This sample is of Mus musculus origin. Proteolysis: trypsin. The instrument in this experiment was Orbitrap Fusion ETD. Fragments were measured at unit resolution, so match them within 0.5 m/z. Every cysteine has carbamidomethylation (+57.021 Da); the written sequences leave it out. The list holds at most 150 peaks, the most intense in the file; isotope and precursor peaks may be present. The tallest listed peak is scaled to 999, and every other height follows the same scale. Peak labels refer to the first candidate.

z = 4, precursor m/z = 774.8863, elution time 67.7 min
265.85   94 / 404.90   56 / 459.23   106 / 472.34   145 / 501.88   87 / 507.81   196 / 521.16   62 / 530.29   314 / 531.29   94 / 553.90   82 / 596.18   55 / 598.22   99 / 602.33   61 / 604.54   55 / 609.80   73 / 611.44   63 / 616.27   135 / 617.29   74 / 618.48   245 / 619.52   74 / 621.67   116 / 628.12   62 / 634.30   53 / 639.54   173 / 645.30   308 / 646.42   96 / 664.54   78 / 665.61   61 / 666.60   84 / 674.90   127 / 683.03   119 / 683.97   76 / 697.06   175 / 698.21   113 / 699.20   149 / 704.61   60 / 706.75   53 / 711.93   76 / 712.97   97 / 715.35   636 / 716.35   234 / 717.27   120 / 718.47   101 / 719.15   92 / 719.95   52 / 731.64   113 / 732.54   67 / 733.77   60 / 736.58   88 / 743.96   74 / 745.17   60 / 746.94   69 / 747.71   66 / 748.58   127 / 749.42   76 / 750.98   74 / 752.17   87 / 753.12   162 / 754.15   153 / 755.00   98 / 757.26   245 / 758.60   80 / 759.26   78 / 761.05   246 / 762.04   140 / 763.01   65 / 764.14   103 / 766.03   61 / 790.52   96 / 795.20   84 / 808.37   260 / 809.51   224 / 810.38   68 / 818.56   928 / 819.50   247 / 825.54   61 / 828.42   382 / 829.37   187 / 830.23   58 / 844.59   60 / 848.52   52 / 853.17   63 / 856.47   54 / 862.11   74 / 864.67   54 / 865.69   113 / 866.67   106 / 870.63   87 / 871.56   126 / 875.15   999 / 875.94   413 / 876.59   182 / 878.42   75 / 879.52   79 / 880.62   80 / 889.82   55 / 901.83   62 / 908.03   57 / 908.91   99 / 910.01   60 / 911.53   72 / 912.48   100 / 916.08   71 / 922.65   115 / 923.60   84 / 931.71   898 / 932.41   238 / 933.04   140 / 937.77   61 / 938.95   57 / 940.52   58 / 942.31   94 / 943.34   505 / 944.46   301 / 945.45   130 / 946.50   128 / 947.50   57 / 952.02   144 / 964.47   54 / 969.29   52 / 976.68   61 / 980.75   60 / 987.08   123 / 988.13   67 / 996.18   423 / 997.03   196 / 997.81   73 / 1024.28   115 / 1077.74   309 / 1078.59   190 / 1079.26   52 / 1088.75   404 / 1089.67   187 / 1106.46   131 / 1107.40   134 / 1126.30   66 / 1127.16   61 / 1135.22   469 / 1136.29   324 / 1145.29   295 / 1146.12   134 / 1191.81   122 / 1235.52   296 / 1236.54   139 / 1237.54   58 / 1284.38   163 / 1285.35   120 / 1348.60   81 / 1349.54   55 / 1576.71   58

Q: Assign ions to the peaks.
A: 1235.52 y10; 618.48 y10++; 1348.60 y11 +I; 1077.74 y18++; 757.26 b8; 943.34 b10 +GE; 1284.38 b13 +NAR; 699.20 b14++ +L; 875.15 b17++ +TYS; 931.71 b18++ +I; 674.90 y11++ or y17-H2O+++; 944.46 b10 isotope; 1236.54 y10 isotope; 1285.35 b13 isotope; 1349.54 y11 isotope

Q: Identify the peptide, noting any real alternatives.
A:
1. VAAVDADDGENARLTYSIVRGNEMNLFR: 0.99

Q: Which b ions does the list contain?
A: b8, b10, b13, b14, b17 and b18.